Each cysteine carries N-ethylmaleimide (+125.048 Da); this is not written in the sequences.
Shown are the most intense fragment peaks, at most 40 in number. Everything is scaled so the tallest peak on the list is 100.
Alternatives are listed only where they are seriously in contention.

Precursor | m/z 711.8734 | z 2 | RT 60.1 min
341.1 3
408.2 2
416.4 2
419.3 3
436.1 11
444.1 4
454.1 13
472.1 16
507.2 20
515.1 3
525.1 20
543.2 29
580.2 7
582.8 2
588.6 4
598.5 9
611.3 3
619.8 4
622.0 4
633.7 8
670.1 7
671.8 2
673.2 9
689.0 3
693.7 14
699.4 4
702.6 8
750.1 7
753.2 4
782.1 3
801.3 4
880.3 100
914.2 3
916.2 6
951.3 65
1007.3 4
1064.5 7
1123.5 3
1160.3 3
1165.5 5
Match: GVTTLAPIYGSGMR
Probability correct: 0.99
Mods: none; Calculated mass: 1421.7337 Da; Precursor error: -1.0 ppm; Bonds covered: 7 of 13; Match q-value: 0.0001; Order taken from the database: G1-V2, P7-I8, G10-R14
Peak labels: 880.3 y8, 951.3 y9, 543.2 b6, 507.2 y5, 525.1 b6-H2O, 472.1 b5, 454.1 b5-H2O, 633.7 y12++, 1064.5 y10, 670.1 y6, 916.2 b9, 1165.5 y11, 444.1 a5, 753.2 b8, 341.1 b4-H2O, 515.1 a6

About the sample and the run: The digesting enzyme was trypsin. Spectra from Orbitrap Fusion Lumos, fragmentation method CID. Fragment masses are of low resolution, good to about 0.5 m/z.